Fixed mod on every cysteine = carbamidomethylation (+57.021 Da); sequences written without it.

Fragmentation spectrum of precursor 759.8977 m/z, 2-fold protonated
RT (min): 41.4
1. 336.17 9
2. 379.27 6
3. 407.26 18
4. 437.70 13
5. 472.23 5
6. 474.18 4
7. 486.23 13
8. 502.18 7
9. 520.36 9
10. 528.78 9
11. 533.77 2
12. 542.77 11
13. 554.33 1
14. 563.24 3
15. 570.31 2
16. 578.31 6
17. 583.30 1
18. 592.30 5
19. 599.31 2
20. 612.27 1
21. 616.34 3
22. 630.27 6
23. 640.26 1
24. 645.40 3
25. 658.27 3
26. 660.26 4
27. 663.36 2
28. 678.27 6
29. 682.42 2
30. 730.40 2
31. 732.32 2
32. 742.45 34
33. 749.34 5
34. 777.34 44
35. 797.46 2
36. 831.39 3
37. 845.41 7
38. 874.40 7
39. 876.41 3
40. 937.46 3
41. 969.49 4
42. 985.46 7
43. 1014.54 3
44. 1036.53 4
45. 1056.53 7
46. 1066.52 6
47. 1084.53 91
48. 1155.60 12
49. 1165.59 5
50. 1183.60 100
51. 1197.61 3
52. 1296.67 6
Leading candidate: FKDGDDVPPLVIGF
Conf.: 0.99
Elemental formula: C72H107N15O21; Calculated mass: 1517.7766 Da; Explained intensity: 76%; Backbone bonds with an ion: 8 of 13; Observed mass: 1517.781 Da; Cleavage: one end was not made by the enzyme; Order not fixed by the main ion series: F1-D5, G13-F14
Matched peaks:
- 1183.60: b11
- 1084.53: b10
- 777.34: b7
- 742.45: y7
- 407.26: internal-VPPL
- 486.23: b9^2
- 437.70: b8^2
- 1155.60: a11
- 542.77: b10^2
- 874.40: b8
- 1056.53: a10
- 1066.52: b10-18
- 1296.67: b12
- 678.27: b6
- 592.30: b11^2
- 1165.59: b11-18
- 660.26: b6-18
- 645.40: y6
- 563.24: b5
- 533.77: b10-18^2
- 583.30: b11-18^2

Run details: Material from Arabidopsis thaliana was analysed. Experimental condition: strain: Col-0; time: 2.5 weeks growth; medium: soil, 16 hour photoperiod. Peptides were generated by digestion with trypsin. The peptides were measured on Q Exactive.